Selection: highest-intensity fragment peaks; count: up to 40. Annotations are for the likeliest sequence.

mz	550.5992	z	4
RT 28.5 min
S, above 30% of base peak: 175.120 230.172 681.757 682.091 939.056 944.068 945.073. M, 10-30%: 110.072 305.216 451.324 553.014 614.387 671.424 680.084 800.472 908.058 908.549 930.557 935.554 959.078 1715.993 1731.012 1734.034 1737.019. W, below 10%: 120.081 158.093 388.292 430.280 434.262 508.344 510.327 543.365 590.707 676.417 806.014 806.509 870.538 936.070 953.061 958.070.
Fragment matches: 158.09 is y(1)-NH3 | 175.12 is y(1) | 305.22 is intact tag | 430.28 is y(4) | 434.26 is b(1) | 510.33 is b(5)+++ | 543.37 is y(5) | 553.01 is b(6)+++ | 590.71 is b(7)+++ | 614.39 is b(8)+++ | 671.42 is y(6) | 800.47 is y(7)
Peptide candidates:
1. (tmtpro)-EK(tmtpro)TK(tmtpro)EQLAALR - 99%
PTMs: a TMTpro tag on the N-terminus, a TMTpro tag on K2 and a TMTpro tag on K4; Elemental formula: C79[13C]21H174N20[15N]6O27; Calculated mass: 2198.3568 Da; Share of listed intensity explained: 21%; Bond coverage: 7 of 10; From protein: ATPase inhibitor, mitochondrial (Atp5if1, O35143); Measured neutral mass: 2198.368 Da

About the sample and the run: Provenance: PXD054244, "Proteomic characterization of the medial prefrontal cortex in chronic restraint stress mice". Taxonomy: Mus musculus. Sample conditions: material: medial prefrontal cortex. Digestion enzyme: trypsin. Spectrometer: Orbitrap Fusion Lumos.